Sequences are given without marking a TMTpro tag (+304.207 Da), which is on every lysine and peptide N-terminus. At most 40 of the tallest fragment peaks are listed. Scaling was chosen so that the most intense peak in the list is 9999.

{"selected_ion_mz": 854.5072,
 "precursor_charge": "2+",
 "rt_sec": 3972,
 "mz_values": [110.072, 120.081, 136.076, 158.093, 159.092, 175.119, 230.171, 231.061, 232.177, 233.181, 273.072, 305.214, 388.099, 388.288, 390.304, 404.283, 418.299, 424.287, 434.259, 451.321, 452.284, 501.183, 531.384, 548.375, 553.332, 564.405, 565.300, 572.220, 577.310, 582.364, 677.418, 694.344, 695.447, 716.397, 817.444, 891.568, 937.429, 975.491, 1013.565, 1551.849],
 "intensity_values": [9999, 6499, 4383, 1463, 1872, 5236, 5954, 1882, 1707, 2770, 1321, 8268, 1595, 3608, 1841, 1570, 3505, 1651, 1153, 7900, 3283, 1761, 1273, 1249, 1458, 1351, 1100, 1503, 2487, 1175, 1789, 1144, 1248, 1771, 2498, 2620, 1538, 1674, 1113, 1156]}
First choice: FTYTPVLMK
How sure: 99%
Not ruled out: none found
Formula: C69[13C]14H132N12[15N]4O19S
Matched intensity: 41%
Bond coverage: 7 of 8
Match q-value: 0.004
Protein's organism: Mus musculus
Measured neutral mass: 1707.000 Da
Explained peaks: 120.081 = Imm-F; 136.076 = Imm-Y; 305.214 = intact tag; 424.287 = a1; 451.321 = y1; 452.284 = b1; 553.332 = b2; 582.364 = y2; 695.447 = y3; 716.397 = b3; 817.444 = b4; 891.568 = y5; 1013.565 = b6

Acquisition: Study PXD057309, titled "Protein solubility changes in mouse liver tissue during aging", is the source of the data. Organism(s): Mus musculus. Experimental condition: run type: fraction series; material: liver; fraction: 15. The digest was prepared with trypsin. The peptide ions were fragmented by HCD; the mass spectrometer was Orbitrap Exploris 480.